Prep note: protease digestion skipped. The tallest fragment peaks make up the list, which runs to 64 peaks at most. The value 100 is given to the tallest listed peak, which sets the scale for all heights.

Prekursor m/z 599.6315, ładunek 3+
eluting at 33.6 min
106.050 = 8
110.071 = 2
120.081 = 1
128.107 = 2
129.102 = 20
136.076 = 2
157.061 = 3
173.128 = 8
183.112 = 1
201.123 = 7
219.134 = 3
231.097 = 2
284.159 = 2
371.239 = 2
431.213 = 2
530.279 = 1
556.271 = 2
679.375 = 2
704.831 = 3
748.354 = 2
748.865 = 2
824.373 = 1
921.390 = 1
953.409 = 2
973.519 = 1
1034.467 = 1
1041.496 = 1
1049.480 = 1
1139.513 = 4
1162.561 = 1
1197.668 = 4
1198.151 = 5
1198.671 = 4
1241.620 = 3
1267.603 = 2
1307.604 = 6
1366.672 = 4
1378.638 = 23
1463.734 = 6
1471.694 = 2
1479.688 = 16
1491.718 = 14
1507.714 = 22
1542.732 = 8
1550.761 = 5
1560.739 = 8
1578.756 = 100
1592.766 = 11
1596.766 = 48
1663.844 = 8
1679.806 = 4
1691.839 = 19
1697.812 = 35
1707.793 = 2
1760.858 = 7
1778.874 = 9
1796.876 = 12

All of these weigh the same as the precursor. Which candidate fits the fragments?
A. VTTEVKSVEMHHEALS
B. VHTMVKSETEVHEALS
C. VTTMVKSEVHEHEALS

VTTEVKSVEMHHEALS, candidate A.

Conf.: 99%
Labelled peaks: 1578.756 b14, 1596.766 y14, 1697.812 y15, 1507.714 b13, 1691.839 b15, 1796.876 precursor, 173.128 a2, 106.050 y1, 1663.844 a15, 1560.739 b14-H2O, 201.123 b2, 1550.761 a14, 1139.513 y10, 1366.672 y12, 1679.806 y15-H2O, 219.134 y2, 1241.620 b11, 110.071 Imm-H, 953.409 y8, 1267.603 y11, 556.271 y5, 431.213 b4, 231.097 int(TE), 284.159 b3-H2O, 183.112 b2-H2O, 824.373 y7, 973.519 b9, 530.279 b5, 1034.467 y9-H2O